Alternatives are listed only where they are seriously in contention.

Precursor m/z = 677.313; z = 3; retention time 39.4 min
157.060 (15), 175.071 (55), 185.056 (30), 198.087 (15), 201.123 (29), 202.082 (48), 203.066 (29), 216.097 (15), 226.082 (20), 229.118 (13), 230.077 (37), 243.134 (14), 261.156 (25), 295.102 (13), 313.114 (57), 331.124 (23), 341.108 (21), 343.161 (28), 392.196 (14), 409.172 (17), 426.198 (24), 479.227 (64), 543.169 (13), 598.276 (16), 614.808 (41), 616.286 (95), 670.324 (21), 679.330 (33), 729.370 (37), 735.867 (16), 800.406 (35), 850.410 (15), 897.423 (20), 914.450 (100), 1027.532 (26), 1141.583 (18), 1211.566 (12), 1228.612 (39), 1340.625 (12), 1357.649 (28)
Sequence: DSQNDIESNINAIHSMNK - 0.99
Chemical formula: C81H132N26O33S
Calculated mass: 2028.9171 Da
Backbone bonds with an ion: 14 of 17
Source protein: N-alpha-acetyltransferase 35, NatC auxiliary subunit (MAK10, Q02197)
Protein positions: 483-500
Species: Saccharomyces cerevisiae
Precursor neutral mass: 2028.917 Da
Order taken from the database: D1-S2, N4-D5, N17-K18
Peak assignments:
- 914.45: y8
- 616.29: y5
- 479.23: y4
- 313.11: b3-H2O
- 175.07: a2
- 202.08: internal SN
- 614.81: y11(2+)
- 1228.61: y11
- 729.37: y6
- 230.08: internal ND
- 800.41: y7
- 679.33: y12(2+)
- 185.06: b2-H2O
- 201.12: internal DI-CO
- 203.07: b2
- 343.16: internal NDI
- 1357.65: y12
- 1027.53: y9
- 261.16: y2
- 331.12: b3
- 670.32: y12-H2O(2+)
- 897.42: y8-NH3
- 1141.58: y10
- 735.87: y13(2+)
- 598.28: y5-H2O
- 198.09: internal SQ-H2O
- 216.10: internal SQ
- 850.41: y15(2+)
- 392.20: y3
- 243.13: internal IE
- 543.17: b5-NH3
- 229.12: internal DI
- 1340.63: y12-NH3

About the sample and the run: In terms of species, the sample is from Saccharomyces cerevisiae. Recorded for this sample: strain: BY4741; material: cells; genotype: MAK3-protein A tagged; treatment: bait Mak3p (NatC); extract: IgG affinity purification of translating ribosomes (sel-TRAP). Enzymatic digestion was performed using trypsin. Fragmentation: HCD; instrument: Q Exactive.